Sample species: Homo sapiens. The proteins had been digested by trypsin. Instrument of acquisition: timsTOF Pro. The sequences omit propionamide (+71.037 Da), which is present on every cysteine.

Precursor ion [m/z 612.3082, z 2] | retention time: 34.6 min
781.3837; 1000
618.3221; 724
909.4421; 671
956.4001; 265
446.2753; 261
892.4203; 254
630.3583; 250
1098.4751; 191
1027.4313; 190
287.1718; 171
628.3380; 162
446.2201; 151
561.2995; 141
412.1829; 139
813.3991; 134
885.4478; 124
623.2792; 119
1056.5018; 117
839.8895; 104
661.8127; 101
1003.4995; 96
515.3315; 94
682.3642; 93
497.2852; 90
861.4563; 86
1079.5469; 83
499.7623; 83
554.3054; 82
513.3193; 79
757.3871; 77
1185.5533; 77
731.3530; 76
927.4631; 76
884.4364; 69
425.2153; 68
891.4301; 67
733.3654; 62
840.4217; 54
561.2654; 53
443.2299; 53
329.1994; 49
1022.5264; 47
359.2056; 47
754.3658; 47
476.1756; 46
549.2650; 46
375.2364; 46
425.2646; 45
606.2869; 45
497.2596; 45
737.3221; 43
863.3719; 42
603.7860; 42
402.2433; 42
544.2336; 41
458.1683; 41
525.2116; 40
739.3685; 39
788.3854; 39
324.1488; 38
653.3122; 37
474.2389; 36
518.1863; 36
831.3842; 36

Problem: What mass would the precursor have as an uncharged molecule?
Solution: By the relation M = (m/z − 1.00728) × 2, M is 1222.602 Da.

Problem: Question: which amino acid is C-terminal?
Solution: Arginine, i.e. R.

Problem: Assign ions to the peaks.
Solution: 375.24 is y3 +SLR | 446.28 is y4 +A | 561.30 is y5 +D | 618.32 is y6 +G | 781.38 is y7 +Y | 909.44 is y8 +Q | 1022.53 is y9 +I | 1079.55 is y10 +G | 443.23 is b5 | 606.29 is b6 +Y | 891.43 is y8-H2O | 892.42 is y8-NH3 | 446.22 is y8-H2O++ | 425.22 is b5-H2O | 603.79 is precursor-NH3++

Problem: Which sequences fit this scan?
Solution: GSGIQYGDASLR, probability 0.99